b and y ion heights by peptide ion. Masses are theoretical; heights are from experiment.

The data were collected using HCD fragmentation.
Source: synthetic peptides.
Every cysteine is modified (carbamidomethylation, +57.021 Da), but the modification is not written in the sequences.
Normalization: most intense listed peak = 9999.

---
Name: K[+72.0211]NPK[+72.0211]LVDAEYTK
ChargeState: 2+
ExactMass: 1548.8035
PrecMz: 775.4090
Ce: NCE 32
m_z: [147.113, 248.160, 315.166, 411.224, 412.219, 470.261, 540.266, 569.803, 570.301, 611.304, 612.335, 618.330, 675.351, 702.356, 725.419, 726.330, 824.488, 825.399, 938.483, 1138.599, 1139.594, 1235.652, 1349.695]
y: [1222, 1265, 5258, 1109, 868, 144, 898, 208, 355, 1251, 547, 9999, 58, 66, 527, 1417, 75, 2159, 2817, 670, 121, 7387, 370]
annotation: ["y1", "y2", "b2", "y3", "b3", "b7^2+", "y4", "y9^2+", "b9^2+", "y5", "b4", "y10^2+", "y11^2+", "b11^2+", "b5", "y6", "b6", "y7", "y8", "y9", "b9", "y10", "y11"]

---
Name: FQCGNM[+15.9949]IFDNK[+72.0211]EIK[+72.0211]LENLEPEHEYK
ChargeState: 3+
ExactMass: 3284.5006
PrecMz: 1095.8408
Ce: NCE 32
m_z: [147.113, 276.134, 310.176, 439.219, 466.211, 493.186, 576.278, 579.775, 644.296, 705.320, 786.827, 800.896, 802.373, 857.438, 921.960, 931.416, 999.969, 1044.500, 1129.444, 1158.543, 1210.087, 1266.629, 1287.585, 1291.101, 1397.168, 1400.669, 1424.152, 1425.679, 1570.205, 1600.785, 1713.869]
y: [277, 7319, 1549, 1176, 958, 1833, 2263, 818, 1293, 1003, 96, 2195, 9999, 755, 685, 1714, 223, 1838, 500, 2732, 2149, 394, 2057, 587, 768, 1437, 304, 1250, 567, 1048, 287]
annotation: ["y1", "b2", "y2", "y3", "y7^2+", "b4", "y4", "y9^2+", "y10^2+", "y5", "b12^2+", "y12^2+", "y6", "y13^2+", "y14^2+", "y7", "b15^2+", "y8", "b9", "y9", "y18^2+", "y19^2+", "y10", "b20^2+", "y21^2+", "y11", "b22^2+", "y22^2+", "b24^2+", "y12", "y13"]

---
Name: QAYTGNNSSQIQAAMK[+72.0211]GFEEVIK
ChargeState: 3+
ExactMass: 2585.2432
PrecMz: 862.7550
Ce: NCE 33
m_z: [147.113, 200.103, 260.197, 359.265, 488.308, 617.350, 821.440, 1021.556, 1422.730]
y: [7548, 1404, 4660, 2187, 2171, 1532, 9999, 5620, 1593]
annotation: ["y1", "b2", "y2", "y3", "y4", "y5", "y7", "y8", "y12"]

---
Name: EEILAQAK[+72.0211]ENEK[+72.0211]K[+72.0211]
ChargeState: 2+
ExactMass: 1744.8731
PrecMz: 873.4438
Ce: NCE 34
m_z: [259.092, 372.177, 548.293, 556.298, 662.336, 791.378, 991.494, 1062.531, 1190.590, 1261.627, 1374.711]
y: [9999, 4419, 1127, 1016, 2411, 1800, 3088, 3447, 2207, 4604, 1112]
annotation: ["b2", "b3", "y3", "b5", "y4", "y5", "y6", "y7", "y8", "y9", "y10"]

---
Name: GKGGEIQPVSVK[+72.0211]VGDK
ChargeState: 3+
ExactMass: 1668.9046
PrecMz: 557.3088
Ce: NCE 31
m_z: [147.113, 186.124, 271.650, 309.676, 319.161, 335.680, 384.206, 402.727, 418.230, 429.209, 433.740, 452.261, 500.787, 542.293, 618.346, 670.352, 717.414, 767.405, 804.446, 866.473, 903.515, 953.505, 1000.567, 1052.573]
y: [1044, 757, 525, 49, 1691, 1006, 1202, 237, 2223, 1676, 150, 25, 2014, 3923, 2348, 5873, 1391, 48, 9999, 275, 577, 255, 5610, 466]
annotation: ["y1", "b2", "b6^2+", "y5^2+", "y3", "b7^2+", "b8^2+", "y7^2+", "y4", "b5", "b9^2+", "y8^2+", "y9^2+", "b6", "y5", "b7", "y6", "b8", "y7", "b9", "y8", "b10", "y9", "b11"]

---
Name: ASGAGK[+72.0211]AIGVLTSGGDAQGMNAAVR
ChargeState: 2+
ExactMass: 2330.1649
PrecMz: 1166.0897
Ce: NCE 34
m_z: [175.119, 216.098, 287.135, 345.224, 416.262, 530.305, 544.273, 615.310, 718.366, 728.394, 785.415, 846.425, 884.484, 917.462, 1089.511, 1146.532, 1233.564, 1334.612, 1447.696, 1546.764, 1603.786, 1716.870, 1787.907]
y: [2398, 757, 762, 806, 693, 1159, 2654, 2900, 2008, 815, 636, 1324, 703, 5688, 1395, 3452, 5483, 6650, 8520, 2193, 9999, 3352, 2199]
annotation: ["y1", "b3", "b4", "y3", "y4", "y5", "b6", "b7", "y7", "b8", "b9", "y8", "b10", "y9", "y11", "y12", "y13", "y14", "y15", "y16", "y17", "y18", "y19"]

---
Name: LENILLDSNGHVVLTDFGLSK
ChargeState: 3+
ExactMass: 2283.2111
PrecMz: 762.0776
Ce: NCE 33
m_z: [147.113, 234.145, 243.134, 347.229, 357.177, 404.250, 470.261, 551.319, 583.345, 608.340, 666.346, 737.388, 767.393, 794.902, 851.444, 880.477, 907.986, 964.528, 979.546, 1021.549, 1069.552, 1069.560, 1078.614, 1215.673, 1272.695, 1473.770, 1588.797, 1701.881]
y: [2462, 4621, 7060, 928, 9999, 1828, 1805, 4221, 482, 688, 1258, 1043, 2456, 2355, 3947, 3366, 4882, 750, 5258, 1171, 314, 314, 2795, 1518, 908, 658, 1157, 420]
annotation: ["y1", "y2", "b2", "y3", "b3", "y4", "b4", "y5", "b5", "y11^2+", "y6", "y14^2+", "y7", "y15^2+", "y16^2+", "y8", "y17^2+", "y18^2+", "y9", "y19^2+", "b10", "b20^2+", "y10", "y11", "y12", "y14", "y15", "y16"]

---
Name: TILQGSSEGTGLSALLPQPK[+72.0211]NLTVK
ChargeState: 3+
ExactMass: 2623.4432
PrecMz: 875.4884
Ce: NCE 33
m_z: [147.113, 215.139, 328.223, 347.229, 436.266, 456.282, 548.822, 574.356, 600.335, 605.364, 816.410, 871.525, 974.479, 1031.500, 1096.636, 1209.720, 1302.654, 1322.804]
y: [1420, 1643, 788, 585, 578, 448, 1911, 409, 324, 550, 266, 4401, 897, 813, 9999, 937, 704, 465]
annotation: ["y1", "b2", "b3", "y3", "y7^2+", "b4", "y9^2+", "y5", "b6", "y10^2+", "b8", "y7", "b10", "b11", "y9", "y10", "b14", "y11"]

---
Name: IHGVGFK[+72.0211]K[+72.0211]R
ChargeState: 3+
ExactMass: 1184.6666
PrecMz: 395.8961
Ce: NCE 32
m_z: [175.119, 188.121, 251.150, 288.179, 308.172, 361.713, 375.235, 390.224, 407.240, 439.758, 464.262, 506.285, 536.799, 575.351, 611.330, 722.420, 779.441, 811.446, 935.531]
y: [4494, 835, 2614, 2313, 1172, 1169, 9999, 165, 1011, 165, 3257, 107, 601, 7504, 884, 469, 337, 98, 14]
annotation: ["y1", "y2^2+", "b2", "y3^2+", "b3", "y4^2+", "y2", "y5^2+", "b4", "y6^2+", "b5", "b8^2+", "y8^2+", "y3", "b6", "y4", "y5", "b7", "y7"]

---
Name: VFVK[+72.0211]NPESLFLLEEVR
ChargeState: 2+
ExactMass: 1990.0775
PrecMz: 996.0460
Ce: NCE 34
m_z: [175.119, 247.144, 274.187, 346.213, 403.230, 487.253, 532.273, 546.329, 645.357, 660.372, 666.364, 758.441, 905.509, 1018.593, 1105.625, 1234.668, 1331.721, 1445.763, 1645.880, 1744.948]
y: [1138, 3823, 1131, 528, 718, 280, 767, 406, 1061, 259, 73, 936, 1560, 740, 1661, 745, 9999, 3562, 1157, 350]
annotation: ["y1", "b2", "y2", "b3", "y3", "b8^2+", "y4", "b4", "y5", "b5", "y11^2+", "y6", "y7", "y8", "y9", "y10", "y11", "y12", "y13", "y14"]

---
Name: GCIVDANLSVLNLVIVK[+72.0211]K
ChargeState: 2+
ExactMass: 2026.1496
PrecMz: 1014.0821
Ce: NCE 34
m_z: [147.113, 331.143, 347.229, 446.297, 559.381, 658.450, 771.534, 885.577, 998.661, 1097.729, 1184.761, 1297.845, 1411.888, 1482.925, 1597.952]
y: [4672, 1376, 9999, 6645, 5663, 2361, 1626, 2226, 5200, 2885, 7480, 2849, 2402, 1592, 2337]
annotation: ["y1", "b3", "y2", "y3", "y4", "y5", "y6", "y7", "y8", "y9", "y10", "y11", "y12", "y13", "y14"]

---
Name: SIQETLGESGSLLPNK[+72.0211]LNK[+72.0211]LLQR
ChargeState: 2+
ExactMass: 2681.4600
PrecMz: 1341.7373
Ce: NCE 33
m_z: [175.119, 201.123, 303.178, 329.182, 416.262, 458.225, 529.346, 559.272, 672.356, 729.462, 843.505, 956.589, 1089.506, 1156.705, 1202.590, 1367.801, 1480.885, 1593.969, 1681.001, 1738.022, 1825.054, 1954.097]
y: [1089, 482, 720, 862, 742, 293, 835, 410, 322, 460, 1166, 975, 209, 350, 280, 9999, 1935, 447, 503, 804, 765, 235]
annotation: ["y1", "b2", "y2", "b3", "y3", "b4", "y4", "b5", "b6", "y5", "y6", "y7", "b11", "y8", "b12", "y10", "y11", "y12", "y13", "y14", "y15", "y16"]